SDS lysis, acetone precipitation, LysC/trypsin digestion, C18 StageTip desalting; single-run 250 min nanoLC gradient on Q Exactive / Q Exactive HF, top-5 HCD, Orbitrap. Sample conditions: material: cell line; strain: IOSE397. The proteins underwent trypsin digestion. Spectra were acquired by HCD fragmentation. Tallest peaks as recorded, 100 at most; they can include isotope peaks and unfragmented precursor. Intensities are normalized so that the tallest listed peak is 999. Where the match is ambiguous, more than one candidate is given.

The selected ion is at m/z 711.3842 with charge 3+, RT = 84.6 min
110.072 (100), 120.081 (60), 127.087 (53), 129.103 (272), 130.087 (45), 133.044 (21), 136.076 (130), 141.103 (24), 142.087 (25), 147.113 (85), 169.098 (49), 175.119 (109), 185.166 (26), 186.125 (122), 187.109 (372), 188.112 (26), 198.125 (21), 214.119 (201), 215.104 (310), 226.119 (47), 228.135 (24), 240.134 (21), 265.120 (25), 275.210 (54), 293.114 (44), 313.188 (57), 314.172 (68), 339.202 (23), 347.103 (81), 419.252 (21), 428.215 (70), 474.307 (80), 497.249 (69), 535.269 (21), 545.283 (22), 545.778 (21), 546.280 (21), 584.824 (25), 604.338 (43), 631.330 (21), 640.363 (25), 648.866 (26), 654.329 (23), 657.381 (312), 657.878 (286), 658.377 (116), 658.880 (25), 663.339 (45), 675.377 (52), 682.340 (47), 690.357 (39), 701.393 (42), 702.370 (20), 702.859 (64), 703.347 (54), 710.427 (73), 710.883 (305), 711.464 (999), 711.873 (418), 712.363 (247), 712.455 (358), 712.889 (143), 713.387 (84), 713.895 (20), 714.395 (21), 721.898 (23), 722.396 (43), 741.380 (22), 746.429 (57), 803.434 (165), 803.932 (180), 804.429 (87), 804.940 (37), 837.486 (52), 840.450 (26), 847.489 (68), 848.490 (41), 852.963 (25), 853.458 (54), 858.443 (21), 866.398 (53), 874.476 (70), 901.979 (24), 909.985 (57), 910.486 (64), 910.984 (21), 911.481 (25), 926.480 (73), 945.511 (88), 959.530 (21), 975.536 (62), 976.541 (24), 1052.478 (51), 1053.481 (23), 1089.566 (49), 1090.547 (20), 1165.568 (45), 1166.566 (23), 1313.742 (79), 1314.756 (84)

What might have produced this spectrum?
DVVNVYEPQLQHHVAQKK (almost certain, 99%)

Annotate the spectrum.
mz,ion
147.11,y1
275.21,y2
474.31,y4
847.49,y7
975.54,y8
1313.74,y11
657.38,y11++
721.90,y12++
803.43,y13++
852.96,y14++
909.99,y15++
959.53,y16++
215.10,b2
314.17,b3
428.22,b4
690.36,b6
129.10,y1-H2O
130.09,y1-NH3
648.87,y11-NH3++
702.86,b12-H2O++
703.35,b12-NH3++
187.11,a2
186.13,VN-CO internal
198.13,PQ-CO internal
214.12,VN internal
226.12,PQ internal
265.12,YE-CO internal
293.11,YE internal
313.19,VVN internal
339.20,PQL internal
741.38,PQLQHH internal
110.07,imm(H)
136.08,imm(Y)
188.11,a2 iso1
657.88,y11++ iso1
658.38,y11++ iso2
658.88,y11++ iso3
803.93,y13++ iso1
804.43,y13++ iso2
848.49,y7 iso1
910.49,y15++ iso1
910.98,y15++ iso2
911.48,y15++ iso3
976.54,y8 iso1
1314.76,y11 iso1

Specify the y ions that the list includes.
y1, y2, y4, y7, y8, y11, y12, y13, y14, y15 and y16.

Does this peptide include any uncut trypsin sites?
Total missed: 1 (after K17).